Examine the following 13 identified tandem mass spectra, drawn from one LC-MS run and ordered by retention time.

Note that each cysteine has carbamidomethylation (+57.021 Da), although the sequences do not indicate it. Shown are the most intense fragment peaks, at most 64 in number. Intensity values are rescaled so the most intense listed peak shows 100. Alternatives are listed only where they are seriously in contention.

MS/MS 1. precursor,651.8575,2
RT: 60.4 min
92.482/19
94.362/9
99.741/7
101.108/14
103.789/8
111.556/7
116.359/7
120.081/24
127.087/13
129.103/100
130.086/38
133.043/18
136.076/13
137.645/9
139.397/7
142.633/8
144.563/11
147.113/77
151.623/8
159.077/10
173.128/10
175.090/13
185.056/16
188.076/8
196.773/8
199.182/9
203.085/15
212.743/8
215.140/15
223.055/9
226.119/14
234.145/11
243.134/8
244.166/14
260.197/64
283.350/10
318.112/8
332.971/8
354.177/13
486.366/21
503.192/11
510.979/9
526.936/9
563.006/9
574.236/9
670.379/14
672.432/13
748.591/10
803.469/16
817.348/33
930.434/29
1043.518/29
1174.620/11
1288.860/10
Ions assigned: 147.113 is y1, 260.197 is y2, 486.366 is y4, 672.432 is y6, 803.469 is y7, 1174.620 is y10, 817.348 is b7, 930.434 is b8, 1043.518 is b9, 129.103 is y1-18, 130.086 is y1-17, 226.119 is b2-18, 354.177 is b3-18, 101.108 is a1, 175.090 is int(MA-28), 203.085 is int(MA), 318.112 is int(MAD), 503.192 is int(DQQM)
Proposed peptide: KDQQMADLILK [very strong]
Modifications: none
Monoisotopic mass: 1301.7013 Da
Matched intensity: 57%

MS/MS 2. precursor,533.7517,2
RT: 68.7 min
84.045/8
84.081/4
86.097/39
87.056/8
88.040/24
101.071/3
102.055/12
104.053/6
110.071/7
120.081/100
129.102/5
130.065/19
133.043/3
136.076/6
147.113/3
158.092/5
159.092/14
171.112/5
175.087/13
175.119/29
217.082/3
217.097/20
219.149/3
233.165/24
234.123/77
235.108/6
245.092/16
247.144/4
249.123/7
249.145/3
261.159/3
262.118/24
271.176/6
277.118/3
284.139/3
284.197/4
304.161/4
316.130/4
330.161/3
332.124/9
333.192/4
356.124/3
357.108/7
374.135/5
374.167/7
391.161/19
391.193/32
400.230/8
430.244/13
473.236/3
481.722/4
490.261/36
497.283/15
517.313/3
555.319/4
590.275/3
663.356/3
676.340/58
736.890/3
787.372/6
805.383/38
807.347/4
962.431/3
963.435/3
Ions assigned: 175.119 is y1, 304.161 is y2, 391.193 is y3, 490.261 is y4, 676.340 is y5, 805.383 is y6, 262.118 is b2, 391.161 is b3, 158.092 is y1-17, 374.167 is y3-17, 473.236 is y4-17, 330.161 is y5-17^2, 787.372 is y6-18, 245.092 is b2-17, 374.135 is b3-17, 87.056 is a1, 234.123 is a2, 217.082 is int(SE), 249.123 is int(FE-28), 277.118 is int(FE), 316.130 is int(EW), 84.045 is immonium E-18, 102.055 is immonium E, 120.081 is immonium F, 159.092 is immonium W
Proposed peptide: NFEWVSER [very strong]
Modifications: none
Monoisotopic mass: 1065.4880 Da
Matched intensity: 63%
Protein match: PurE domain-containing protein (paics, A0A8C4F1X2)
Residues: 848-855

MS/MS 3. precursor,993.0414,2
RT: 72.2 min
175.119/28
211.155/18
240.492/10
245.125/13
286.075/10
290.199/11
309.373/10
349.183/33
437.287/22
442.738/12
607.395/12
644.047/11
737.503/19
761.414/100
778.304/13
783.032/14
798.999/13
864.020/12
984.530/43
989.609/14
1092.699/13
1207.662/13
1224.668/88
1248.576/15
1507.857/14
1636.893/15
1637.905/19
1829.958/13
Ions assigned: 175.119 is y1, 349.183 is y3, 761.414 is y7, 1248.576 is y13, 737.503 is b7, 1224.668 is b13, 1507.857 is b16, 1636.893 is b17, 245.125 is y2-17, 437.287 is b4-17, 607.395 is b6-17, 984.530 is precursor-17^2, 1637.905 is b17+i
Proposed peptide: RVVVIGIGNSGGDIAVESSR [strong]
Modifications: none
Monoisotopic mass: 1984.0702 Da
Matched intensity: 69%
Protein match: Flavin-containing monooxygenase (LOC127350568, A0A8C4DID8)
Residues: 187-206

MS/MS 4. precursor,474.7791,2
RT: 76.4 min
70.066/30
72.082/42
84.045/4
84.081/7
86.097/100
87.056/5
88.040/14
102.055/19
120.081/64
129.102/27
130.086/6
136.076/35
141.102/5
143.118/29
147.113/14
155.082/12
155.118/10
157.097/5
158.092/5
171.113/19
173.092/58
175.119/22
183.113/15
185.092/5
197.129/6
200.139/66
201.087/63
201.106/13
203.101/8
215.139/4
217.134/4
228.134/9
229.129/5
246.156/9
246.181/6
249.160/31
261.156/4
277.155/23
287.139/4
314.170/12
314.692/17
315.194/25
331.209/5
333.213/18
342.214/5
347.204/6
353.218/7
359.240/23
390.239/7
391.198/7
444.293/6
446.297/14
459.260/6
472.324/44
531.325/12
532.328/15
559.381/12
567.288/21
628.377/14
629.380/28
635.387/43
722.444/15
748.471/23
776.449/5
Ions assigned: 175.119 is y1, 246.156 is y2, 359.240 is y3, 472.324 is y4, 635.387 is y5, 748.471 is y6, 201.087 is b2, 314.170 is b3, 158.092 is y1-17, 229.129 is y2-17, 342.214 is y3-17, 173.092 is a2, 390.239 is int(LYI), 84.045 is immonium E-18, 86.097 is immonium L/I, 102.055 is immonium E, 136.076 is immonium Y
Proposed peptide: AELYILAR [very strong]
Modifications: none
Monoisotopic mass: 947.5440 Da
Matched intensity: 40%
Protein match: Acetylserotonin O-methyltransferase-like (asmtl, A0A8C4EK97)
Residues: 586-593

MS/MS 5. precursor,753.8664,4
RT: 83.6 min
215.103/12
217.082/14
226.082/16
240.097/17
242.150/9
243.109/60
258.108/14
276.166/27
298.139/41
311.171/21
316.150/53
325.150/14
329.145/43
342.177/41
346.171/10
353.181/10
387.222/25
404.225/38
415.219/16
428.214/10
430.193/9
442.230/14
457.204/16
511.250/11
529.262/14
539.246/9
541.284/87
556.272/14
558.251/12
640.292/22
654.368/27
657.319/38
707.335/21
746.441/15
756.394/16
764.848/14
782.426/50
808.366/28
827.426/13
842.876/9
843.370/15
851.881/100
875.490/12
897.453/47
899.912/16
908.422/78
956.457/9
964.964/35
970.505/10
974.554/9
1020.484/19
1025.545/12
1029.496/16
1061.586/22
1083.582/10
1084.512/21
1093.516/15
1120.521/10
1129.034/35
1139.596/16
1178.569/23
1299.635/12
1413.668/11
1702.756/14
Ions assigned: 276.166 is y2, 404.225 is y3, 541.284 is y4, 654.368 is y5, 782.426 is y6, 897.453 is y7, 1025.545 is y8, 1139.596 is y9, 1413.668 is y11, 707.335 is y11^2, 764.848 is y12^2, 808.366 is y13^2, 539.246 is y13^3, 1702.756 is y14, 851.881 is y14^2, 908.422 is y15^2, 964.964 is y16^2, 1093.516 is y18^2, 1129.034 is y19^2, 1178.569 is y20^2, 316.150 is b3, 415.219 is b4, 529.262 is b5, 657.319 is b6, 756.394 is b7, 827.426 is b8, 842.876 is y14-18^2, 843.370 is y14-17^2, 899.912 is y15-17^2, 1020.484 is y17-17^2, 1120.521 is y19-17^2, 298.139 is b3-18, 511.250 is b5-18, 640.292 is b6-17, 387.222 is a4, 215.103 is int(DV), 217.082 is int(TD), 240.097 is int(EQ-18), 242.150 is int(QL), 243.109 is int(NQ), 258.108 is int(EQ), 329.145 is int(DVN), 342.177 is int(VNQ), 428.214 is int(QVAE), 430.193 is int(TDVN), 442.230 is int(AEQL), 457.204 is int(DVNQ)
Proposed peptide: VTDVNQVAEQLLSSDNCNKDQIHQTR [very strong]
Modifications: only the fixed ones
Monoisotopic mass: 3011.4367 Da
Matched intensity: 85%
Protein match: Spectrin beta chain (sptbn2, A0A8C4DBY1)
Residues: 943-968

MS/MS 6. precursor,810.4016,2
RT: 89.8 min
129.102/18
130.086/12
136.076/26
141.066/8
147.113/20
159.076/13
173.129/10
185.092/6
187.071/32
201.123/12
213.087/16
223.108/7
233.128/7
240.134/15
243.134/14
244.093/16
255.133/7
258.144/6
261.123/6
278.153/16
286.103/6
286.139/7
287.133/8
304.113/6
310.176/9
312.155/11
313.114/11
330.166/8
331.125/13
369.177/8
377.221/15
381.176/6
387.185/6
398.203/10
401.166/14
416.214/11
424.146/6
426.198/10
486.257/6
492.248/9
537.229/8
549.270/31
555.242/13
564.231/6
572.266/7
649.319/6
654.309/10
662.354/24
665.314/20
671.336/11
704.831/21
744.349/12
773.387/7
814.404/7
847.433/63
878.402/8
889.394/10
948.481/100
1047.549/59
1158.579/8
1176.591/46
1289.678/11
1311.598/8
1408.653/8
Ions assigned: 147.113 is y1, 278.153 is y2, 377.221 is y3, 492.248 is y4, 549.270 is y5, 662.354 is y6, 847.433 is y8, 948.481 is y9, 1047.549 is y10, 1176.591 is y11, 1289.678 is y12, 187.071 is b2, 244.093 is b3, 331.125 is b4, 129.102 is y1-18, 130.086 is y1-17, 261.123 is y2-17, 773.387 is y7-17, 1158.579 is y11-18, 313.114 is b4-18, 426.198 is b5-18, 555.242 is b6-18, 654.309 is b7-18, 159.076 is a2, 173.129 is int(SL-28), 201.123 is int(SL), 240.134 is int(GSL-18), 243.134 is int(LE), 258.144 is int(GSL), 286.139 is int(LGD), 287.133 is int(TGQ), 312.155 is int(SLE-18), 330.166 is int(SLE), 387.185 is int(EGSL)
Proposed peptide: GEGSLEVTGQLGDVMK [very strong]
Modifications: none
Monoisotopic mass: 1618.7872 Da
Matched intensity: 69%
Protein match: Lon protease homolog, mitochondrial (LONP1, A0A8P4G4S7)
Residues: 849-864

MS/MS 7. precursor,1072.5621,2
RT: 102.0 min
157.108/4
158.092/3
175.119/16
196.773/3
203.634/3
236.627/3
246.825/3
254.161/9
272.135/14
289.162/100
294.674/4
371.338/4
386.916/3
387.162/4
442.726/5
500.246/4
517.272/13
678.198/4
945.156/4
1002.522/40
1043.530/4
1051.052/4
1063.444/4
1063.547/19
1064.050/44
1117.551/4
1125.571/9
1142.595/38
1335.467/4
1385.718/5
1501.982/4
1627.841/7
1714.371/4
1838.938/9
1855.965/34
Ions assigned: 175.119 is y1, 289.162 is y2, 517.272 is y4, 1002.522 is y9, 1117.551 is y10, 254.161 is b2, 1142.595 is b10, 1385.718 is b13, 1627.841 is b15, 1855.965 is b17, 157.108 is y1-18, 158.092 is y1-17, 272.135 is y2-17, 387.162 is y3-17, 500.246 is y4-17, 1125.571 is b10-17, 1838.938 is b17-17, 1063.547 is precursor-18^2, 1064.050 is precursor-17^2
Proposed peptide: RPFTQNLGLDSVGIELDNR [strong]
Modifications: none
Monoisotopic mass: 2143.1022 Da
Matched intensity: 86%
Protein match: Dihydrolipoyl dehydrogenase (dldh, A0A8P4GCD7)
Residues: 315-333

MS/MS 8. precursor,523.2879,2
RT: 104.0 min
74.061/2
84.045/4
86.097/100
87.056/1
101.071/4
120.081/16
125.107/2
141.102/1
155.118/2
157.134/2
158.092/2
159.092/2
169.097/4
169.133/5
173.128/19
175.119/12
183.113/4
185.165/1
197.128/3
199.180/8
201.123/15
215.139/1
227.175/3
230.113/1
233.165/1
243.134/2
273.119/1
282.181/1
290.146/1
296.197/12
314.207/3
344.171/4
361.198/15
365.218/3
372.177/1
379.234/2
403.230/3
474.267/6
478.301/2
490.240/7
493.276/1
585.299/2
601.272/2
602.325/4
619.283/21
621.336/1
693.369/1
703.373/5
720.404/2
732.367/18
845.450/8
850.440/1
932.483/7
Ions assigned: 175.119 is y1, 361.198 is y2, 490.240 is y3, 619.283 is y4, 732.367 is y5, 845.450 is y6, 932.483 is y7, 201.123 is b2, 314.207 is b3, 158.092 is y1-17, 344.171 is y2-17, 601.272 is y4-18, 183.113 is b2-18, 296.197 is b3-18, 173.128 is a2, 199.180 is int(LL-28), 215.139 is int(LE-28), 227.175 is int(LL), 243.134 is int(LE), 372.177 is int(LEE), 84.045 is immonium E-18, 86.097 is immonium L/I, 159.092 is immonium W
Proposed peptide: LSLLEEWR [very strong]
Modifications: none
Monoisotopic mass: 1044.5604 Da
Matched intensity: 77%
Protein match: Uncharacterized protein (myg1, A0A8C4F4U6)
Residues: 338-345
Likely also present: VPPAINQFTQALDR (3+), giving 197.128 is b2, 290.146 is y2, 365.218 is b4, 403.230 is y3, 474.267 is y4, 478.301 is b5, 602.325 is y5, 703.373 is y6, 720.404 is b7, 850.440 is y7

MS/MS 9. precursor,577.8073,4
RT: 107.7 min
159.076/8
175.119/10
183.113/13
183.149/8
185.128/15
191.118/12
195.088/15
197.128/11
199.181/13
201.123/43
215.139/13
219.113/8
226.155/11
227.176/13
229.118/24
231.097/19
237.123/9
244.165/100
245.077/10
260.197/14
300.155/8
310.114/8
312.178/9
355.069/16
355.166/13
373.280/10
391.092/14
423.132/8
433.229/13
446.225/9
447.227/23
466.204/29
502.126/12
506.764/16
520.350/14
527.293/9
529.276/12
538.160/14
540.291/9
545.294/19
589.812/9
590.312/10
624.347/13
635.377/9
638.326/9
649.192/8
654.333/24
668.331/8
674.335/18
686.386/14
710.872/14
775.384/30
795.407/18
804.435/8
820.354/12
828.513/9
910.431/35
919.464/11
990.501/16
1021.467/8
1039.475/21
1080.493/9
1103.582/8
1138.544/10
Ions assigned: 244.165 is y2, 446.225 is y4, 545.294 is y5, 674.335 is y6, 775.384 is y7, 589.812 is b11^2, 654.333 is b12^2, 710.872 is b13^2, 226.155 is y2-18, 919.464 is b8-18, 590.312 is b11^2+i
Proposed peptide: VKDEQLHSGLAELLTEVSDPK [strong]
Modifications: none
Monoisotopic mass: 2307.1958 Da
Matched intensity: 26%
Protein match: Serpin H1 (serpinh1a, A0A8C4EBU5)
Residues: 94-114

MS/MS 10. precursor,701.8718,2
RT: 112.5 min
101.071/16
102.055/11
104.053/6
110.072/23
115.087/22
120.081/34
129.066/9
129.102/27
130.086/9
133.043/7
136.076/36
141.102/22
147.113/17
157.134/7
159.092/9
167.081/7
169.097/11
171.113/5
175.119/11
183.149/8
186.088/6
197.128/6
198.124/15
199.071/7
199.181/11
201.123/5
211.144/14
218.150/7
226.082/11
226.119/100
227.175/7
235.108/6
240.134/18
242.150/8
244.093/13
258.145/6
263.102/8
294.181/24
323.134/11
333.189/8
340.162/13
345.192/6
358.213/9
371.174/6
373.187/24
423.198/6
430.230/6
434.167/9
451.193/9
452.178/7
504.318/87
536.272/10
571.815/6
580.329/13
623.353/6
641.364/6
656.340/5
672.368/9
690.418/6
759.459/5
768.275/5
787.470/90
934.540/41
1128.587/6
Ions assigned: 147.113 is y1, 294.181 is y2, 504.318 is y4, 690.418 is y6, 787.470 is y7, 934.540 is y8, 580.329 is y10^2, 244.093 is b2, 129.102 is y1-18, 130.086 is y1-17, 571.815 is y10-17^2, 226.082 is b2-18, 323.134 is b3-18, 451.193 is b4-18, 452.178 is b4-17, 102.055 is a1, 340.162 is int(NPQ), 358.213 is int(PLF), 373.187 is int(PQF), 641.364 is int(PSVPLF), 656.340 is int(PQFPSV), 101.071 is immonium Q, 120.081 is immonium F
Proposed peptide: ENPQFPSVPLFK [very strong]
Modifications: none
Monoisotopic mass: 1401.7293 Da
Matched intensity: 50%
Protein match: Myeloid-specific peroxidase (mpx, A0A8C4GX97)
Residues: 504-515

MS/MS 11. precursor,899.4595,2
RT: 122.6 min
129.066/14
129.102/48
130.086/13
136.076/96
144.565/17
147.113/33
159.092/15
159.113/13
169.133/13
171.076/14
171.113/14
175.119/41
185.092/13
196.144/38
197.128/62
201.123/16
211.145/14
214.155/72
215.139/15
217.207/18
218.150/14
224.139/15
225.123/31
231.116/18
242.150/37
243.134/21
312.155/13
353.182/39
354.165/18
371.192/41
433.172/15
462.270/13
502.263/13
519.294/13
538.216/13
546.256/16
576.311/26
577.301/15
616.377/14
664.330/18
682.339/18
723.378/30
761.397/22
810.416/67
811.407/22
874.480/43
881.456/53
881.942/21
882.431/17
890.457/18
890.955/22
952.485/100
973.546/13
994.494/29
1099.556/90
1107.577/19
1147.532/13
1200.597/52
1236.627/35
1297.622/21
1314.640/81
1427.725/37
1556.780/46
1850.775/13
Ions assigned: 175.119 is y1, 462.270 is y4, 519.294 is y5, 576.311 is y6, 723.378 is y7, 810.416 is y8, 881.456 is y9, 952.485 is y10, 1099.556 is y11, 1200.597 is y12, 1314.640 is y13, 1427.725 is y14, 1556.780 is y15, 242.150 is b2, 371.192 is b3, 502.263 is y5-17, 1297.622 is y13-17, 224.139 is b2-18, 225.123 is b2-17, 353.182 is b3-18, 354.165 is b3-17, 682.339 is b6-17, 214.155 is a2, 890.457 is precursor-18^2, 890.955 is precursor-17^2, 171.113 is int(GL), 201.123 is int(LS), 215.139 is int(IE-28), 243.134 is int(IE)
Proposed peptide: QIEINTFAASFGGLSSR [very strong]
Modifications: none
Monoisotopic mass: 1796.9057 Da
Matched intensity: 57%
Protein match: Glutathione synthetase (gss, A0A8C4F825)
Residues: 145-161

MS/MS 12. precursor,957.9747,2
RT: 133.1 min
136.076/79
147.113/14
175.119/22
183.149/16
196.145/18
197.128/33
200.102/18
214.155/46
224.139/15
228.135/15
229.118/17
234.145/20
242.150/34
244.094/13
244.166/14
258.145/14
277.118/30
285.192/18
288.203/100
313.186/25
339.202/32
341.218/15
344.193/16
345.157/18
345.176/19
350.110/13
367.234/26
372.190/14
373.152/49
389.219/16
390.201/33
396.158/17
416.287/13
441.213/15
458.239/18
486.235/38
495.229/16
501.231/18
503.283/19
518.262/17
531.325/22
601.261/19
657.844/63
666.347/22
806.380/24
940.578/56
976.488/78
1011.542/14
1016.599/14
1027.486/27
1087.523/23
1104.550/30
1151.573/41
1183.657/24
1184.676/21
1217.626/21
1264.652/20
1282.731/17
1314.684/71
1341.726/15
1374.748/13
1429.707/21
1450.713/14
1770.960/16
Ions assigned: 175.119 is y1, 288.203 is y2, 531.325 is y4, 806.380 is y6, 976.488 is y8, 1104.550 is y9, 1217.626 is y10, 1314.684 is y11, 657.844 is y11^2, 1429.707 is y12, 373.152 is b3, 486.235 is b4, 601.261 is b5, 1087.523 is y9-17, 345.157 is a3, 458.239 is a4, 339.202 is int(PLQ)
Proposed peptide: (pyro)-QNFIDPLQGLCDKDLR [very strong]
Modifications: cyclisation to pyroglutamate on the N-terminus
Monoisotopic mass: 1913.9305 Da
Matched intensity: 39%
Protein match: Endophilin-A2 (sh3gl1b, A0A8C4GNM9)
Residues: 140-155

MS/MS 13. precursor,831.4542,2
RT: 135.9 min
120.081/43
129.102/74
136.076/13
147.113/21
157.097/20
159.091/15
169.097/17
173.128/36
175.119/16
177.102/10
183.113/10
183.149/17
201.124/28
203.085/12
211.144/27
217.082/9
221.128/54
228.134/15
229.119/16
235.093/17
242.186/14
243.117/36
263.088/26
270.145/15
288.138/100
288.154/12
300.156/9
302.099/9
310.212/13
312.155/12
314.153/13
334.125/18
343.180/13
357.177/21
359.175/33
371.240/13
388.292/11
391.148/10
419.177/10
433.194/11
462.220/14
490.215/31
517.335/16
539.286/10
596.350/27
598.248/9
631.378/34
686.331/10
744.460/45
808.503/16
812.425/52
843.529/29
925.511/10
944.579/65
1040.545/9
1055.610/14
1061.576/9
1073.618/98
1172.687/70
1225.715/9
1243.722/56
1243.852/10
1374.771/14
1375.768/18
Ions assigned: 147.113 is y1, 388.292 is y3, 517.335 is y4, 631.378 is y5, 744.460 is y6, 843.529 is y7, 944.579 is y8, 1073.618 is y9, 1172.687 is y10, 1243.722 is y11, 1374.771 is y12, 157.097 is b2, 288.138 is b3, 419.177 is b4, 490.215 is b5, 1055.610 is y9-18, 1225.715 is y11-18, 129.102 is a2, 462.220 is a5, 173.128 is int(TV-28), 183.113 is int(TV-18), 201.124 is int(TV), 203.085 is int(MA), 228.134 is int(IN), 229.119 is int(VE), 235.093 is int(MM-28), 242.186 is int(LK), 263.088 is int(MM), 300.156 is int(AVE), 334.125 is int(MMA), 357.177 is int(INE), 433.194 is int(VMMA), 1375.768 is y12+i
Proposed peptide: GVMMAVETVINELKK [very strong]
Modifications: none
Monoisotopic mass: 1660.8892 Da
Matched intensity: 64%
Protein match: 60 kDa heat shock protein, mitochondrial (hspd1, A0A8P4KN40)
Residues: 143-157

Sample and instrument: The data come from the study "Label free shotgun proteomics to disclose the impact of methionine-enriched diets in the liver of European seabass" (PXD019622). Taxonomy: Dicentrarchus labrax. Protease: trypsin. The instrument in this experiment was Q Exactive.